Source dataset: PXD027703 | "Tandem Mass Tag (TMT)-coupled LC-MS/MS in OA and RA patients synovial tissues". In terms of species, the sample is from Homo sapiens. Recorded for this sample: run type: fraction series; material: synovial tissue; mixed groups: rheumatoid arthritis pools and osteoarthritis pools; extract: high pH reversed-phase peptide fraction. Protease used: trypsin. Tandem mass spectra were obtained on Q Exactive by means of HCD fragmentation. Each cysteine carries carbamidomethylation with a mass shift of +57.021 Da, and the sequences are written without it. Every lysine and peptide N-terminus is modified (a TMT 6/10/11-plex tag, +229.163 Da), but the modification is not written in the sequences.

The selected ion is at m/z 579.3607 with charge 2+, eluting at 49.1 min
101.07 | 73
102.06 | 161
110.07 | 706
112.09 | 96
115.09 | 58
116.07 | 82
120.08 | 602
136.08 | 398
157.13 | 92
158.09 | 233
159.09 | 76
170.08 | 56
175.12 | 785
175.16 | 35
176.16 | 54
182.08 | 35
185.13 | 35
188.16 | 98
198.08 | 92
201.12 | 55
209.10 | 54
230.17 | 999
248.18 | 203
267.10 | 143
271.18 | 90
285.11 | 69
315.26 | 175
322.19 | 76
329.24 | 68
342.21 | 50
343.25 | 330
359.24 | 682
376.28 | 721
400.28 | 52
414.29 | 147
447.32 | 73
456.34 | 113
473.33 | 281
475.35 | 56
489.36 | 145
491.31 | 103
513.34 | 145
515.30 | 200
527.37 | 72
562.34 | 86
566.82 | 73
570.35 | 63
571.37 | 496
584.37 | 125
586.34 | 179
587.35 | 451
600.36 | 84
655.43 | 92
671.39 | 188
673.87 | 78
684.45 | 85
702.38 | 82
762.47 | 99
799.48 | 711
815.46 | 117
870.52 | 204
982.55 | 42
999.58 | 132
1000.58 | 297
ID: LLDLDALR
Match confidence: 99%
Also possible: none in contention
Mods: only the fixed ones
Chemical formula: C49[13C]4H93N12[15N]O15
Theoretical neutral mass: 1156.7019 Da
Share of listed intensity explained: 45%
Bond coverage: 7 of 7
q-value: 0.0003
From protein: CAP-Gly domain-containing linker protein 1 (CLIP1, P30622)
Location: 773-780
Organism: Homo sapiens
Observed mass: 1156.707 Da
Residues the ladder does not order: none
Marked peaks:
| m/z | ion |
|---|---|
| 112.09 | imm R-NH3 |
| 158.09 | y1-NH3 |
| 175.12 | y1 |
| 230.17 | cleaved tag |
| 271.18 | y2-NH3 |
| 315.26 | a1 |
| 343.25 | b1 |
| 359.24 | y3 |
| 456.34 | b2 |
| 570.35 | precursor-H2O(2+) |
| 571.37 | b3 |
| 587.35 | y5 |
| 684.45 | b4 |
| 702.38 | y6 |
| 799.48 | b5 |
| 815.46 | y7 |
| 870.52 | b6 |